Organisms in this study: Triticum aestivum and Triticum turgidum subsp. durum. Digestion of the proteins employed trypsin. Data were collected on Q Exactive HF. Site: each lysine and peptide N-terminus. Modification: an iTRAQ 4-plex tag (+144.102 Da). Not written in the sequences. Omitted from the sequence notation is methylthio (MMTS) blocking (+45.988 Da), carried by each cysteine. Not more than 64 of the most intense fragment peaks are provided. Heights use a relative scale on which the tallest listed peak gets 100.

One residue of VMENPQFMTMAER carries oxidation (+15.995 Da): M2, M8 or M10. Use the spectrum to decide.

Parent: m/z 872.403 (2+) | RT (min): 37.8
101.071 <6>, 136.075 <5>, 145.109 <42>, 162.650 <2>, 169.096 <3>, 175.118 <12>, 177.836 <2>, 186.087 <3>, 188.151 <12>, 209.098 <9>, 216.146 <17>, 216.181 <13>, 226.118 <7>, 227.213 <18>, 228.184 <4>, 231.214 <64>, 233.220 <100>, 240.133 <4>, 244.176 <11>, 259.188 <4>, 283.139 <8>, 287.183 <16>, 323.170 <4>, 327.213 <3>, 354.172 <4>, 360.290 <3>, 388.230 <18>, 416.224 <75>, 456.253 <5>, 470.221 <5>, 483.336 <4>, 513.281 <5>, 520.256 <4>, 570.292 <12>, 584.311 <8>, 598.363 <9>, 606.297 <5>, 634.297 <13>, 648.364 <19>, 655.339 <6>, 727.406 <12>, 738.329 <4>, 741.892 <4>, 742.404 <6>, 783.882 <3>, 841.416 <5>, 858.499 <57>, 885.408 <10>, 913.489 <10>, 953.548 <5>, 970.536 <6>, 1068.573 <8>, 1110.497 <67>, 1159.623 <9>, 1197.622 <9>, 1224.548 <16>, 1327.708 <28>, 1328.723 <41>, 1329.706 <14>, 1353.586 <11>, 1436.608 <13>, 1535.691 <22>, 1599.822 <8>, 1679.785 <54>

The site of modification is M2; the peptide is VM[+15.9949]ENPQFMTMAER. The ions b4 at 634.297, y9 at 1110.497 and y10 at 1224.548 fit M2 and not M8. Judged by b4 at 634.297, y9 at 1110.497 and y10 at 1224.548, the fit is to M2 and not to M10.

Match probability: 99%
Peaks accounted for:
  101.071 imm. Q
  145.109 cleaved tag
  175.118 y1
  216.181 a1
  244.176 b1
  327.213 b2-CH4SO
  456.253 b3-CH4SO
  520.256 b3
  606.297 a4
  634.297 b4
  738.329 y6
  885.408 y7
  1110.497 y9
  1224.548 y10
  1353.586 y11
Probable co-eluting peptide: AAEPAATEPLKDEL [z=2] - b2 287.183, b3 416.224, b4 513.281, b5 584.311, y4 648.364, y6 858.499, y9 1159.623